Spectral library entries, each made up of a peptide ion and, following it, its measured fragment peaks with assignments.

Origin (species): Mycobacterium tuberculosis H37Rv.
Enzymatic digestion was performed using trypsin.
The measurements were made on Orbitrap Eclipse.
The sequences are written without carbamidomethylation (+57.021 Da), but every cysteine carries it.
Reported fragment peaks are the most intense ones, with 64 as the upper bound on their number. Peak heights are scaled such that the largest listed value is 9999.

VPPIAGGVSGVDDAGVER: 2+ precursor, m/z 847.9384
(120.081;701)
(127.087;340)
(129.102;406)
(136.076;726)
(147.112;250)
(169.133;1477) (a(2)+)
(175.119;984) (y(1)+)
(181.669;386)
(183.149;967) (internal-PI-CO)
(197.128;1103) (b(2)+)
(211.143;336) (internal-PI)
(213.086;267)
(216.097;277)
(226.118;872)
(244.092;333) (internal-DAG)
(282.182;267) (internal-PIA)
(287.099;281)
(287.133;238) (y(2)-NH3+)
(288.202;308)
(294.182;653) (b(3)+)
(308.197;710) (internal-PPI)
(325.185;431)
(339.202;231) (internal-PIAG)
(379.234;899) (internal-PPIA)
(390.163;268)
(434.167;406)
(448.216;292)
(450.309;277) (a(5)+)
(478.304;542) (b(5)+)
(515.332;464)
(531.289;2016) (y(5)+)
(592.347;586) (b(7)+)
(646.317;966) (y(6)+)
(691.418;302) (b(8)+)
(706.890;252)
(747.432;425)
(749.880;834) (y(16)++)
(761.348;330) (y(7)+)
(784.440;637)
(798.406;9999) (y(17)++)
(798.573;473)
(835.477;229) (b(10)+)
(860.417;351) (y(8)+)
(876.485;418)
(900.507;575)
(917.433;785) (y(9)+)
(918.457;245)
(950.494;306)
(974.505;477)
(1000.485;248)
(1004.465;1599) (y(10)+)
(1005.481;659)
(1026.429;320)
(1049.445;258)
(1065.508;378)
(1066.544;354)
(1088.596;496)
(1103.542;518) (y(11)+)
(1160.552;776) (y(12)+)
(1172.537;298)
(1217.576;2607) (y(13)+)
(1288.612;2680) (y(14)+)
(1401.694;359) (y(15)+)
(1498.747;2098) (y(16)+)
How sure: 99%

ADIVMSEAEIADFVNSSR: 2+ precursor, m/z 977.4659
(116.674;1517)
(118.327;1438)
(118.478;1516)
(120.081;2345) (imm F)
(121.005;1521)
(131.454;1564)
(135.506;1466)
(168.068;4409)
(171.113;2390)
(175.118;5234) (y(1)+)
(181.654;9657)
(181.673;3020)
(185.165;1883)
(201.124;2412)
(213.161;2219)
(256.205;2019)
(270.183;2822)
(284.094;3379)
(300.156;8720) (b(3)+)
(341.148;2927)
(371.229;2605) (a(4)+)
(399.225;4614) (b(4)+)
(454.227;2365)
(458.221;2411)
(463.228;3962) (y(4)+)
(498.231;2193)
(663.852;2614)
(705.072;2474)
(709.363;6357) (y(6)+)
(730.885;2248)
(743.950;3093)
(807.388;2773)
(824.389;2815) (y(7)+)
(825.388;5634)
(867.385;2561)
(895.429;7778) (y(8)+)
(911.912;3095)
(1008.520;4177) (y(9)+)
(1009.509;4821)
(1137.554;3820) (y(10)+)
(1138.556;4306) (y(10)+ iso1)
(1142.564;2527)
(1167.587;8788)
(1203.591;9999)
(1208.585;3806) (y(11)+)
(1209.592;8119)
(1338.647;3801)
(1357.755;3718)
(1424.652;3855) (y(13)+)
(1425.665;4301) (y(13)+ iso1)
(1426.671;4338) (y(13)+ iso2)
(1556.713;3715)
(1586.875;2815)
(1716.572;2416)
How sure: 99%

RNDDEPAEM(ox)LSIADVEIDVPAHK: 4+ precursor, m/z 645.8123
(147.113;1174) (y(1)+)
(159.092;1027)
(173.128;1202)
(181.659;818)
(199.181;7831)
(201.124;969)
(208.108;6205)
(221.129;2617)
(227.176;2802)
(229.118;886)
(233.165;1463)
(236.103;5439)
(245.076;831)
(249.124;1986)
(260.197;984)
(307.177;826)
(328.224;822)
(335.172;3200)
(387.189;850) (internal-SIAD)
(445.175;1061) (internal-PAEM(ox))
(450.200;5961)
(452.262;4736) (y(4)+)
(453.256;1817)
(489.728;828)
(501.207;1947) (b(4)+)
(534.764;1322)
(537.713;1017) (b(9)++)
(551.331;1839) (y(5)+)
(566.766;4909)
(617.290;2778)
(628.369;895)
(630.249;8061) (b(5)+)
(666.357;2812) (y(6)+)
(674.802;1877)
(697.350;937)
(699.343;1142)
(712.436;9999)
(722.342;821)
(731.346;3781)
(737.465;956)
(753.920;914) (y(14)++)
(770.348;924) (a(7)+)
(772.874;971)
(779.441;1982) (y(7)+)
(797.439;899)
(798.340;3508) (b(7)+)
(804.881;2311)
(805.381;2553)
(823.416;2243)
(823.906;1850)
(841.474;1782)
(846.893;1155)
(855.401;7260)
(908.484;2420) (y(8)+)
(918.460;1382) (y(17)-H2O++)
(927.382;3413) (b(8)+)
(956.505;7651)
(1031.516;1481) (y(19)-H2O++)
(1055.571;1811)
(1068.521;1961)
(1074.420;1429) (b(9)+)
(1122.579;1415) (y(10)+)
(1132.518;3667)
(1193.613;1689) (y(11)+)
How sure: 99%